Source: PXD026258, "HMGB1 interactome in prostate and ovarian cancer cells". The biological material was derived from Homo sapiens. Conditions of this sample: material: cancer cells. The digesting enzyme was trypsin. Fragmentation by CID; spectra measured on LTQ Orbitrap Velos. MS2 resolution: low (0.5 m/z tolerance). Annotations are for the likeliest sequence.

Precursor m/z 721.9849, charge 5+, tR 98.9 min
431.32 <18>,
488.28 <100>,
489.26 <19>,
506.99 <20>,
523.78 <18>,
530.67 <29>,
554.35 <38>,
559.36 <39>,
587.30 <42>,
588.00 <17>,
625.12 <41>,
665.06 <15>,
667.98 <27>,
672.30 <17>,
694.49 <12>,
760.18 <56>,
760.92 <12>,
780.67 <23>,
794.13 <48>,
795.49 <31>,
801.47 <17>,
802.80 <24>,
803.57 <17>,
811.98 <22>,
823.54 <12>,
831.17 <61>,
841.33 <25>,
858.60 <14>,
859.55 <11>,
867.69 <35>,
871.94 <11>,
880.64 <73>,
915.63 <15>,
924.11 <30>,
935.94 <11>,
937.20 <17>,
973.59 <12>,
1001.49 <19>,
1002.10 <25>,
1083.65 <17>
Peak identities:
431.32 y4
488.28 y5
489.26 y5 isotope
523.78 b11 2+
559.36 y6
665.06 y13 2+
672.30 y7
760.18 b15 2+
795.49 b16 2+
801.47 y8
831.17 b17 2+
867.69 y16 2+
880.64 b18 2+
924.11 y17 2+
937.20 b19 2+
973.59 y18 2+
1001.49 b20 2+
Interpretation: GNYAERVGAGAPVYLAAVLEYLTAEILELAGNAAR (90%)
Molecular formula: C162H257N43O50 | Calculated monoisotopic mass: 3604.8889 Da | Precursor error: -0.2 ppm | Matched intensity: 53% | Measured neutral mass: 3604.888 Da | Stretches of unproven order: G1-A11, P12-L15, Y21-L22, T23-L27, N32-R35